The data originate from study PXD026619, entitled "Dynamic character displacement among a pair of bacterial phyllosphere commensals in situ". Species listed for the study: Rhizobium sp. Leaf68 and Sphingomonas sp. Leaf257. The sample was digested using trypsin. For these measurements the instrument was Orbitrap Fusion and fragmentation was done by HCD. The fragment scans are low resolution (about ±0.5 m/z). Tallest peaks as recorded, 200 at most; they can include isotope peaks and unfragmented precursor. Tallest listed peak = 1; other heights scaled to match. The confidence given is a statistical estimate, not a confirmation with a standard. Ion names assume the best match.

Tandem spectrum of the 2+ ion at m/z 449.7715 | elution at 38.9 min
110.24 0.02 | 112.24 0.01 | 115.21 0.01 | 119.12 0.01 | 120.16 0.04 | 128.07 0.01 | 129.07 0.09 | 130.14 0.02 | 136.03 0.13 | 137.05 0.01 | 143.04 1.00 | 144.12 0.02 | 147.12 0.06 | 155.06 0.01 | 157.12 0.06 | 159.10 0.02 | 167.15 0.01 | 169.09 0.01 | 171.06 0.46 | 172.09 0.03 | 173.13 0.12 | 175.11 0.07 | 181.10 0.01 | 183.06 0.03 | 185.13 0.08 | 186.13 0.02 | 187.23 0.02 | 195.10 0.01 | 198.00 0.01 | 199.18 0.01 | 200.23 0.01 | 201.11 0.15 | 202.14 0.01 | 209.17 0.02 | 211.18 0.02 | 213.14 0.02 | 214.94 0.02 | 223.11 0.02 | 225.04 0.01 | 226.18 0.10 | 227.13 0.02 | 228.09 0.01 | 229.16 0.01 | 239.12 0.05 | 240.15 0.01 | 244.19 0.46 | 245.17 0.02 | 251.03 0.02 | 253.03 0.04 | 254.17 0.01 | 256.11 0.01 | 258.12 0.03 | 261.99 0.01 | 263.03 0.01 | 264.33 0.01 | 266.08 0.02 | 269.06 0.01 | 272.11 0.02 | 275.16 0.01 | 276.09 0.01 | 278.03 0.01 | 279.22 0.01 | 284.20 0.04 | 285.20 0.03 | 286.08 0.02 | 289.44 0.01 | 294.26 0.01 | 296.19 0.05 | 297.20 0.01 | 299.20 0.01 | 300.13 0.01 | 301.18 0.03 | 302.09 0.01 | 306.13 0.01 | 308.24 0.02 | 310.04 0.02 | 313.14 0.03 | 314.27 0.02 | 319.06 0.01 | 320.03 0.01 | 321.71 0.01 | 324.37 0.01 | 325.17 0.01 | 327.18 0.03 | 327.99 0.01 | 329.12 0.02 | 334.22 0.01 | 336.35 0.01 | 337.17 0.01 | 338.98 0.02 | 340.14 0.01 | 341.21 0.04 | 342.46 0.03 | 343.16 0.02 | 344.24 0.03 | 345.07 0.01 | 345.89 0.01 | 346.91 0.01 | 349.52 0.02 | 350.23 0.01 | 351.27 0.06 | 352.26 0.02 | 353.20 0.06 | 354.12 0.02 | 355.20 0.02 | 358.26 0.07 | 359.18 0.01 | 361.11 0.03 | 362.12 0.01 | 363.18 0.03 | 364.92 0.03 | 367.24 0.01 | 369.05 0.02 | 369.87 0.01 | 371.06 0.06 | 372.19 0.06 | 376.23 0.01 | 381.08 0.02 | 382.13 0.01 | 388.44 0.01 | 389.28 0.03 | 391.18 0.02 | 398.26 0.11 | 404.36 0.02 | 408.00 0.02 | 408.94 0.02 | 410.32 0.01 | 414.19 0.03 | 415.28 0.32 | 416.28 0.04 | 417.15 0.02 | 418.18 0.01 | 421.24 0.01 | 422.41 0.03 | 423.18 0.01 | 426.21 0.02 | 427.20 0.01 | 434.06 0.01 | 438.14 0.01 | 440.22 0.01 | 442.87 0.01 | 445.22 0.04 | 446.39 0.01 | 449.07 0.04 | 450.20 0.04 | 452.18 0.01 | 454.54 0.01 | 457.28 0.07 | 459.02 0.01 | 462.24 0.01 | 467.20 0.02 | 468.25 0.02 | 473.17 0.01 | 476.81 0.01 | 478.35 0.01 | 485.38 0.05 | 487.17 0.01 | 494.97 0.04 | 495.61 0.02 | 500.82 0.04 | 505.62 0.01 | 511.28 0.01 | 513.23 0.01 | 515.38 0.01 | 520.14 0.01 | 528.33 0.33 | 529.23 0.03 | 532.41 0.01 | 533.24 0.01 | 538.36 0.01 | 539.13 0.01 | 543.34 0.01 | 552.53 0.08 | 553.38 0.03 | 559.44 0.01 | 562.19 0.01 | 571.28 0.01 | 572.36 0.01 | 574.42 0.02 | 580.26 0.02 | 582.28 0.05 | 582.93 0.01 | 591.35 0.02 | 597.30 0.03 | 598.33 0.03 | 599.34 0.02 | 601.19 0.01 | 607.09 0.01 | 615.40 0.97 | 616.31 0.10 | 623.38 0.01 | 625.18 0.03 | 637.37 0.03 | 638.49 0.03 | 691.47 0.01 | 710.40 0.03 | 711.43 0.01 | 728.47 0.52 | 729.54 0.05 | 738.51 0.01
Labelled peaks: 147.12 -> y1 +K; 244.19 -> y2 +P; 358.26 -> y3 +N; 415.28 -> y4 +G; 528.33 -> y5 +I; 615.40 -> y6 +S; 728.47 -> y7 +I; 171.06 -> b2 +AV; 284.20 -> b3 +I; 129.07 -> y1-H2O; 226.18 -> y2-H2O; 341.21 -> y3-NH3; 398.26 -> y4-NH3; 710.40 -> y7-H2O; 353.20 -> b4-H2O; 637.37 -> b7-H2O; 143.04 -> a2; 359.18 -> y3 13C; 416.28 -> y4 13C; 529.23 -> y5 13C; 616.31 -> y6 13C; 711.43 -> y7-H2O 13C; 729.54 -> y7 13C
Call: AVISIGNPK
Chance of being right: 99%
Also possible: n/a
Calculated mass: 897.5284 Da
Share of listed intensity explained: 56%
From protein: ParA family protein (HKX05_05250, A0A7Y7UT77)
Residues: 2-10
Residues whose order the peaks leave open: A1-V2